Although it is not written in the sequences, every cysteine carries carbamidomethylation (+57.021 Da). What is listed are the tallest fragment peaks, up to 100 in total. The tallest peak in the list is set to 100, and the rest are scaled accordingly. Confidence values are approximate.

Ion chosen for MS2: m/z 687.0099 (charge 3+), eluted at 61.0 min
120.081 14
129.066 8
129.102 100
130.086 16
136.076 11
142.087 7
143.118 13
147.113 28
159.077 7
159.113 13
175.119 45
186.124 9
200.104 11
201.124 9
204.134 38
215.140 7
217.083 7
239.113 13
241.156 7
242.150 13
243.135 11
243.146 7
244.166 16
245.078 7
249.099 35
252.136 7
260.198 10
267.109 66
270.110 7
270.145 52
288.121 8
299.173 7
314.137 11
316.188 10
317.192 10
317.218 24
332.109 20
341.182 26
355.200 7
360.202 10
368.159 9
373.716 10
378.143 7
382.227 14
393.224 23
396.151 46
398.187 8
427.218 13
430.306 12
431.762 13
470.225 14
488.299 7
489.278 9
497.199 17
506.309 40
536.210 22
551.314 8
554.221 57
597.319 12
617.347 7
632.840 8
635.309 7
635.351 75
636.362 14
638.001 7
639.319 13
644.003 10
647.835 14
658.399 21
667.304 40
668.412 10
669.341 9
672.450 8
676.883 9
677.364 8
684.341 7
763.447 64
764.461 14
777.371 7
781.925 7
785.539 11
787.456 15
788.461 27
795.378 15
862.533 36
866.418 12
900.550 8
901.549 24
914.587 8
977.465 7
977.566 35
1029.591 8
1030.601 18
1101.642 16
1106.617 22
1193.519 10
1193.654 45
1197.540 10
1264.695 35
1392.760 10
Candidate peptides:
1) (+43.01)-SHQTGIQASEDVKEIFAR - 0.99
Modifications: carbamylation on the N-terminus; Chemical formula: C87H139N27O31; Calculated monoisotopic mass: 2058.0130 Da; Precursor mass error: -2.5 ppm; Matched intensity: 30%; Source protein: Twinfilin-1 (TWF1, Q12792); Residues: 2-19; Observed mass: 2058.008 Da
Ion assignments: [(175.119, "y1"), (393.224, "y3"), (506.309, "y4"), (635.351, "y5"), (763.447, "y6"), (382.227, "y6++"), (431.762, "y7++"), (489.278, "y8++"), (597.319, "y10++"), (632.840, "y11++"), (781.925, "y14++"), (554.221, "b5"), (667.304, "b6"), (795.378, "b7"), (398.187, "b7++"), (866.418, "b8"), (777.371, "b14++"), (488.299, "y4-H2O"), (617.347, "y5-H2O"), (373.716, "y6-NH3++"), (639.319, "a6"), (270.110, "int. ASE-H2O"), (288.121, "int. ASE"), (299.173, "int. GIQ"), (332.109, "int. SED"), (120.081, "F immonium")]

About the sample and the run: The biological source of the sample is Homo sapiens. Sample details: clinical group: histologically normal; time: fetal; material: gut; extract: basic reversed-phase peptide fractionation; method: basic reversed-phase fractionation, LTQ Orbitrap Elite; fraction: 05. Cleaved with trypsin. Method used for fragmentation: HCD.